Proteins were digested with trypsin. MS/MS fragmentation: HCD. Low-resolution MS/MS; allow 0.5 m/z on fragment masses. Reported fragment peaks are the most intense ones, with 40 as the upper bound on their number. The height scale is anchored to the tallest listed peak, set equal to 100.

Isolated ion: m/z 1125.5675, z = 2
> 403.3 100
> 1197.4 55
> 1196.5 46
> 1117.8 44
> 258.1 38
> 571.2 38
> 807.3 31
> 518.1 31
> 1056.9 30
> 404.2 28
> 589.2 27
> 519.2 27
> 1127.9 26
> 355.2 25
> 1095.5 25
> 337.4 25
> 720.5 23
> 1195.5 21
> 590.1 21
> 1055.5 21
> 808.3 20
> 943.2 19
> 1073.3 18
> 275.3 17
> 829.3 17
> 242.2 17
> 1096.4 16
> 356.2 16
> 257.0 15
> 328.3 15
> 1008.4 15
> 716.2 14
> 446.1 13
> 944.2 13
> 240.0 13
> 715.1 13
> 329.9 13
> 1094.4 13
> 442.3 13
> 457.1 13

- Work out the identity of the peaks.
  * 275.3 = y2 +QK
* 403.3 = y4 +GA
* 518.1 = y5 +D
* 589.2 = y6 +A
* 720.5 = y7 +M
* 807.3 = y8 +S
* 1094.4 = y11 +SAE
* 1195.5 = y12 +T
* 242.2 = b2 +KI
* 355.2 = b3 +L
* 442.3 = b4 +S
* 571.2 = b5 +E
* 1055.5 = b10
* 257.0 = y2-H2O
* 258.1 = y2-NH3
* 337.4 = b3-H2O
* 404.2 = y4 iso1
* 808.3 = y8 iso1

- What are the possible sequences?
  KILSESGLNITSAESMADGAQK [99%]

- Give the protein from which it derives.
  Succinate--CoA ligase [ADP-forming] subunit beta (sucC, P80886), residues 359 to 380.